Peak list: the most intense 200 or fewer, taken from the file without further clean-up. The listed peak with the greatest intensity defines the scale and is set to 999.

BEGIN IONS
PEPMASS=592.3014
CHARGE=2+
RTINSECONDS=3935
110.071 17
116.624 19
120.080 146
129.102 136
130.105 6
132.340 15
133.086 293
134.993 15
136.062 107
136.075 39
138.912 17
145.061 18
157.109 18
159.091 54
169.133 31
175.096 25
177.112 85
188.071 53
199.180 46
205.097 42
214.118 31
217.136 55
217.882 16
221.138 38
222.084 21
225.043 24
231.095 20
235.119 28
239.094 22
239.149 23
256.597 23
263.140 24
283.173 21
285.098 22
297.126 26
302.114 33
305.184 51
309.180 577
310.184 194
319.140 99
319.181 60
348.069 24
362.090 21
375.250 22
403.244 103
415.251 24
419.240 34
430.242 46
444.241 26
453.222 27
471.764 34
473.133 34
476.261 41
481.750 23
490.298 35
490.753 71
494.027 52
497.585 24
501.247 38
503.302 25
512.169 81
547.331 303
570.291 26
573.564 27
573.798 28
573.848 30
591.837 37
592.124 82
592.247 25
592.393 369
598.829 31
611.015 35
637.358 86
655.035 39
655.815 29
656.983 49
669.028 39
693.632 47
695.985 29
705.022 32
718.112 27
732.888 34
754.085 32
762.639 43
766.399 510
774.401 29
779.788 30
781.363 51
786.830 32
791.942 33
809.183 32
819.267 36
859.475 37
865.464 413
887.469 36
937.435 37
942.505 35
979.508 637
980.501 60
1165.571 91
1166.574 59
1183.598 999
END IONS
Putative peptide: RVFPHEVNW
Confidence: high, 99%
Calculated mass: 1182.5934 Da
Precursor error: -4.4 ppm
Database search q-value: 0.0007
Protein match: General transcription factor 3C polypeptide 1 (GTF3C1, Q12789)
Protein positions: 2095-2103
Protein's organism: Homo sapiens
Precursor neutral mass: 1182.588 Da
Order not shown by the fragments: R1-F3, P4-H5
Assignments:
  110.071 H immonium
  120.080 F immonium
  159.091 W immonium
  205.097 y1
  239.149 b2-NH3
  302.114 y2-NH3
  319.140 y2
  319.181 b5(2+)
  375.250 a3
  403.244 b3
  481.750 b8-NH3(2+)
  637.358 b5
  766.399 b6
  781.363 y6
  865.464 b7
  979.508 b8
  1183.598 precursor

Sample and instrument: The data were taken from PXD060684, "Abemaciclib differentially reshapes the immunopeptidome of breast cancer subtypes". Sample species: Homo sapiens. Sample details: strain: CAMA-1; material: cell line; health: breast adenocarcinoma (HR+); treatment: vehicle (DMSO). Was there a digestion step? No, the peptides were measured without protease treatment. Mass spectrometer: LTQ FT.